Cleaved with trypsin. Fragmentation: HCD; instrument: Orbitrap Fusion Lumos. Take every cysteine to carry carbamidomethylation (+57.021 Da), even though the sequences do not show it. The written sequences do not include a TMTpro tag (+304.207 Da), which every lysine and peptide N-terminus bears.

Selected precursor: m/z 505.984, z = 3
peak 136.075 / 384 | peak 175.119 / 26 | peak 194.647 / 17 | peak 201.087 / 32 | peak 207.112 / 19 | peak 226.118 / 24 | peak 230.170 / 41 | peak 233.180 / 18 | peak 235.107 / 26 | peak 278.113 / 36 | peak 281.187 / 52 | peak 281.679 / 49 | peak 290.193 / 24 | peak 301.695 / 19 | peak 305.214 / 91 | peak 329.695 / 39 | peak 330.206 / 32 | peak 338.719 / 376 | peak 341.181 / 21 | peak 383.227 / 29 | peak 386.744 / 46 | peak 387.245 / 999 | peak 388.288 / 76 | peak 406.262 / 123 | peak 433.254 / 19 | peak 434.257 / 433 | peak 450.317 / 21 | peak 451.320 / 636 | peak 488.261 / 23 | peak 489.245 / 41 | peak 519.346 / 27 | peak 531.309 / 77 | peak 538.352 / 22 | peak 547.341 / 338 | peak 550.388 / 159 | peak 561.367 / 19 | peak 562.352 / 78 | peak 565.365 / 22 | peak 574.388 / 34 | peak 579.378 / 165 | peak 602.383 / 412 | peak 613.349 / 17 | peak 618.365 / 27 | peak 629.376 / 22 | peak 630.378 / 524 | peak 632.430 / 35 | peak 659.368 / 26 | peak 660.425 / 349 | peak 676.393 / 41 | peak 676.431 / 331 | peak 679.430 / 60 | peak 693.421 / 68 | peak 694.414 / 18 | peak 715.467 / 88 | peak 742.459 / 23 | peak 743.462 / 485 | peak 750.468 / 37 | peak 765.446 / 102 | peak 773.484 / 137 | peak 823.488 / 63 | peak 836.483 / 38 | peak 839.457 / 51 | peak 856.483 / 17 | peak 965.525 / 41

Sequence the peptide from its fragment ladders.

The precursor at m/z 505.984 with charge 3+ has a neutral mass of 1514.930 Da.

Reading the y ions from the C-terminus, with water plus a proton (19.018) as the start:
y1 451.320: +432.302 = K(+304.21)
y2 579.378: +128.058 = Q
y3 676.431: +97.053 = P
y4 773.484: +97.053 = P
The whole peptide (MH+) lies 742.45 above the last y ion, matching residues left unassigned

b ladder (N-terminus first), start = proton (1.007):
b1 434.257: +433.250 = E with the terminal +304.21
b2 531.309: +97.052 = P
b3 630.378: +99.069 = V
b4 743.462: +113.084 = L/I

This spectrum was matched to EPVLPPQK, which has a computed mass of 1514.932 Da. The masses do not tell L from I, so that choice is not read from the ladders.

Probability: 99%
What each peak is: {"387.245": "y4 2+", "451.320": "y1", "630.378": "b3", "743.462": "b4", "434.257": "b1", "602.383": "a3", "338.719": "y3 2+", "676.431": "y3", "579.378": "y2", "773.484": "y4", "406.262": "a1", "305.214": "tag ion", "715.467": "a4", "562.352": "y2-NH3", "531.309": "b2", "281.679": "y2-NH3 2+", "330.206": "y3-NH3 2+", "226.118": "int PQ", "290.193": "y2 2+", "561.367": "y2-H2O"}